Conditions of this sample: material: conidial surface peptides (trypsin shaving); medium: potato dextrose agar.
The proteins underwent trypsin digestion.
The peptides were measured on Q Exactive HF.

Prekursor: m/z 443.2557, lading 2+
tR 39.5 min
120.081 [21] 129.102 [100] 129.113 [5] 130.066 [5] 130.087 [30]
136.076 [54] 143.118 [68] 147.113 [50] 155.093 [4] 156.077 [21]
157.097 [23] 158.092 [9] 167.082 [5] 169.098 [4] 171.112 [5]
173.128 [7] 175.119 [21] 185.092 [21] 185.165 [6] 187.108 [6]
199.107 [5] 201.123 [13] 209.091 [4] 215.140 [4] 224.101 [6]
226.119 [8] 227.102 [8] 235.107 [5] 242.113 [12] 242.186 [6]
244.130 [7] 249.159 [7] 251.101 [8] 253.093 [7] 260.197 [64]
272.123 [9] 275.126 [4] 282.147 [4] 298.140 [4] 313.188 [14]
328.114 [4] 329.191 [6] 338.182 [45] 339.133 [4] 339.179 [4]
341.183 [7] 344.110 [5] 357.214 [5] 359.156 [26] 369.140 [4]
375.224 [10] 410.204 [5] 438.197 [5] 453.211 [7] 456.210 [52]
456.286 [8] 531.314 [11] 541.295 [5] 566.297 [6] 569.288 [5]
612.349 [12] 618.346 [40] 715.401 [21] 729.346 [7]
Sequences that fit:
1) GLPSGVDIK 99%
Backbone bonds with an ion: 6 of 8
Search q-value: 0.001
Residues the ladder does not order: G1-L2, G5-V6
What each peak is: y1 (147.113), y2 (260.197), y3 (375.224), y5 (531.314), y6 (618.346), y7 (715.401), b2 (171.112), y1-H2O (129.102), y1-NH3 (130.087), y2-H2O (242.186), y3-H2O (357.214), y4-H2O (456.286), a2 (143.118), int. PSG-H2O (224.101), int. SGV-H2O (226.119), int. PSG (242.113), int. SGV (244.130), int. GVD (272.123), int. PSGV (341.183), int. SGVD (359.156), int. PSGVD (456.210)